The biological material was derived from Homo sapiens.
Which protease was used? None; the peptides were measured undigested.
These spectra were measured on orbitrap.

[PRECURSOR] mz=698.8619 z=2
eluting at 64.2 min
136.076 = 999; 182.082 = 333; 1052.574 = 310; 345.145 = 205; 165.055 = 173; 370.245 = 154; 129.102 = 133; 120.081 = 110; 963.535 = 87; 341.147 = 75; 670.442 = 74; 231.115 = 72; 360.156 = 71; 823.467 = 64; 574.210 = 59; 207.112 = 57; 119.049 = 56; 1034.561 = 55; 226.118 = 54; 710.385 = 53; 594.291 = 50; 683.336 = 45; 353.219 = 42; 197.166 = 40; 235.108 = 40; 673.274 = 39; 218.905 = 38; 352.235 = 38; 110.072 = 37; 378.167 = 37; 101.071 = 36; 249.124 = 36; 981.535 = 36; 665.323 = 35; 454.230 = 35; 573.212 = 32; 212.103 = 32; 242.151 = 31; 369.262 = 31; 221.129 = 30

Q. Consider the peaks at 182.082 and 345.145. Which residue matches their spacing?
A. Gap of 163.063 observed, consistent with residue mass 163.063 for tyrosine (Y).

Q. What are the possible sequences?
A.
1. KQLPQDLGTAYY (99%)

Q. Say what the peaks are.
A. Q immonium = 101.071, Y immonium = 136.076, y1 = 182.082, AY-28 internal = 207.112, PQ internal = 226.118, AY internal = 235.108, QL internal = 242.151, PQD internal = 341.147, y2 = 345.145, b3-18 = 352.235, b3-17 = 353.219, b3 = 370.245, LPQD internal = 454.230, b6 = 710.385, b7 = 823.467, b9-18 = 963.535, b9 = 981.535, b10-18 = 1034.561, b10 = 1052.574

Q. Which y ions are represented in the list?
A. y1 and y2.

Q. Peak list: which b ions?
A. b3, b6, b7, b9 and b10.